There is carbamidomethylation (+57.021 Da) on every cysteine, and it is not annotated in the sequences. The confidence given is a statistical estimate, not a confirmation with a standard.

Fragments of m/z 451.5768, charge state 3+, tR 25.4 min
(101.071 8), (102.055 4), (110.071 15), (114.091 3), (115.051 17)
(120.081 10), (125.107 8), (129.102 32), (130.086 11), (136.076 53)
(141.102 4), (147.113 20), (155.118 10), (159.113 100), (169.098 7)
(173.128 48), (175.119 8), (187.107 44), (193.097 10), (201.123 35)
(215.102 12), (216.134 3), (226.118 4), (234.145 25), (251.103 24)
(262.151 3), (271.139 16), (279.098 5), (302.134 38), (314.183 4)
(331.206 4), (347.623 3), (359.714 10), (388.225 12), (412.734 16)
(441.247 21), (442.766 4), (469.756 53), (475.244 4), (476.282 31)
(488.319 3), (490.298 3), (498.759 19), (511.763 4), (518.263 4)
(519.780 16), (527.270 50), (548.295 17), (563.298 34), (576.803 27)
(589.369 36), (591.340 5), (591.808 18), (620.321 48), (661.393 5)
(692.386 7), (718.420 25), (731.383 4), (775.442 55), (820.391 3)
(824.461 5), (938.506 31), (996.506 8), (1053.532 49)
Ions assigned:
147.113: y1
234.145: y2
476.282: y3
718.420: y4
359.714: y4(2+)
775.442: y5
388.225: y5(2+)
938.506: y6
469.756: y6(2+)
1053.532: y7
527.270: y7(2+)
576.803: y8(2+)
620.321: y9(2+)
201.123: b2
129.102: y1-18
130.086: y1-17
216.134: y2-18
518.263: y7-18(2+)
173.128: a2
159.113: internal SV-28
169.098: internal SV-18
187.107: internal SV
215.102: internal VD
251.103: internal DY-28
279.098: internal DY
302.134: internal SVD
136.076: Imm-Y
Possible identities: {"LSVDYGK(gg)K(gg)SK": 0.80}
Precursor neutral mass: 1351.709 Da

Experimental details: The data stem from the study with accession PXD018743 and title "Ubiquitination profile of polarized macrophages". Species of origin: Mus musculus. Sample conditions: material: macrophages; treatment: interleukin-4; extract: K-ε-GG ubiquitin remnant peptide enrichment. Proteins were proteolysed with trypsin. Fragmentation: HCD; instrument: Q Exactive.